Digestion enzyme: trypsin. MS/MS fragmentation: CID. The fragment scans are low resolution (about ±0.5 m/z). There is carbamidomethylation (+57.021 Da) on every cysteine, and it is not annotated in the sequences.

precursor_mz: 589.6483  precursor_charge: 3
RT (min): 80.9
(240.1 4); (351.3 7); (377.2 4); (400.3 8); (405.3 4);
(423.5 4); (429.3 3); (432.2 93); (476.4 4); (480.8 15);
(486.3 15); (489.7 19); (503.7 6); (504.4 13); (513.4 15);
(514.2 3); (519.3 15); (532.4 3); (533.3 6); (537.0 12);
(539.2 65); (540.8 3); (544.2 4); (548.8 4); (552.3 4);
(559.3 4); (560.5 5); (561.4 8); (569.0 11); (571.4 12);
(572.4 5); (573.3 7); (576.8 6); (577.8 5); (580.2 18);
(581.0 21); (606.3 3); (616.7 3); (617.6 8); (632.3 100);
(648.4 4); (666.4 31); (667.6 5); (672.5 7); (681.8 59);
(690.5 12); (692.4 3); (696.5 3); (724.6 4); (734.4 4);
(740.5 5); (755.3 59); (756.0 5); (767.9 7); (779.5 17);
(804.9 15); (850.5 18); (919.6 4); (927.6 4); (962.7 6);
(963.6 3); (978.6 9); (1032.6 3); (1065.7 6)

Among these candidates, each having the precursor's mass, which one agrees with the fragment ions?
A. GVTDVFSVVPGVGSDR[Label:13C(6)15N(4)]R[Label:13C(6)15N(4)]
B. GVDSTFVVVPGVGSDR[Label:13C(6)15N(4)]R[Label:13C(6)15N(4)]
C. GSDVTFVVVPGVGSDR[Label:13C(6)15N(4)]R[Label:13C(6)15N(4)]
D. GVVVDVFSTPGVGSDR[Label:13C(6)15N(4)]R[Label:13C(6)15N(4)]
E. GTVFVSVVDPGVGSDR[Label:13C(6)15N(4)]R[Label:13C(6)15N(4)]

Which one? E, GTVFVSVVDPGVGSDR[Label:13C(6)15N(4)]R[Label:13C(6)15N(4)].

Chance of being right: 99%
Annotation:
351.3  y2
432.2  y8^2
978.6  y9
489.7  y9^2
539.2  y10^2
632.3  y12^2
681.8  y13^2
755.3  y14^2
804.9  y15^2
537.0  y15^3
405.3  b4
504.4  b5
690.5  b7
692.4  y6-17
480.8  y9-18^2
486.3  b5-18
672.5  b7-18